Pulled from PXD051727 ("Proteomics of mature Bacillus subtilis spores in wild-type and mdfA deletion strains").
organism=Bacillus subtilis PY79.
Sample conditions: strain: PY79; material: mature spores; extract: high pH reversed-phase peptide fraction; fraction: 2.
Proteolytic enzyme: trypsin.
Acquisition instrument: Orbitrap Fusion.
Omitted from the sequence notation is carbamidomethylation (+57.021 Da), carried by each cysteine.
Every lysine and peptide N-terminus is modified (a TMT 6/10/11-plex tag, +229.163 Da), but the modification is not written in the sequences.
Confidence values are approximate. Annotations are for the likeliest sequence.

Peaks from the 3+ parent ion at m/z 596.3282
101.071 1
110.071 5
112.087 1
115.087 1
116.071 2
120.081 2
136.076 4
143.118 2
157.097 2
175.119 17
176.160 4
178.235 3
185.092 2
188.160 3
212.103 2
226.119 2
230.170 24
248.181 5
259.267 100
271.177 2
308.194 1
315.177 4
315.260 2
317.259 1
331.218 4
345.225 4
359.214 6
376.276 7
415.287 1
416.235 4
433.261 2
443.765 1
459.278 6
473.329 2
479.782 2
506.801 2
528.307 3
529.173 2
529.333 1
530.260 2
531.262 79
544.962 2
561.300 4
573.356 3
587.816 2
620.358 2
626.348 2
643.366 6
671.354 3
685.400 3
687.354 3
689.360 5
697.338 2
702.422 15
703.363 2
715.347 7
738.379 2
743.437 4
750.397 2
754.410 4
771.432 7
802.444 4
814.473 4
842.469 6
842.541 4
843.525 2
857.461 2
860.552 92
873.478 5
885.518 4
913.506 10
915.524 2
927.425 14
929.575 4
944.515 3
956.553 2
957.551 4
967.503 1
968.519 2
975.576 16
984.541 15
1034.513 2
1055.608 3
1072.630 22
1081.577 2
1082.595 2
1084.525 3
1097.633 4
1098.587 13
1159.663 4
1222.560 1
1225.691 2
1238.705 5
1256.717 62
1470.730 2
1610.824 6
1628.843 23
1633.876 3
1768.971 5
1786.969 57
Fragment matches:
y1 175.119
y6 860.552
y7 975.576
y8 1072.630
y9 1159.663
y10 1256.717
b1 359.214
b2 416.235
b3 531.262
b5 715.347
b7 927.425
b9²⁺ 671.354
b11²⁺ 750.397
y2-NH3 271.177
y6-H2O 842.541
y6-NH3 843.525
y7-NH3²⁺ 479.782
y8-NH3 1055.608
y8-NH3²⁺ 528.307
y10-H2O 1238.705
b5-H2O 697.338
a1 331.218
a5 687.354
parent 1786.969
int(PS-CO) 157.097
int(PS) 185.092
int(GK) 415.287
int(GKGT) 573.356
R-NH3 immonium 112.087
cleaved tag 230.170
Top candidate: EGDPSPDGKGTIR
Certainty: 0.99
Elemental formula: C70[13C]8H129N19[15N]2O26
Bonds covered: 10 of 12
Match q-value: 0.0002
Protein match: Proline--tRNA ligase (proS, O31755)
Location: 389-401
Species: Bacillus subtilis
Neutral mass: 1785.963 Da
Order taken from the database: G8-K9, G10-T11
Probably mixed in: RQEQAAAIQSEGIR [z=3] - y3 345.225, y5 561.300, y6 689.360, b4 771.432, y7 802.444, b5 842.469, y8 873.478, b6 913.506, y9 944.515, b7 984.541, b8 1097.633, b9 1225.691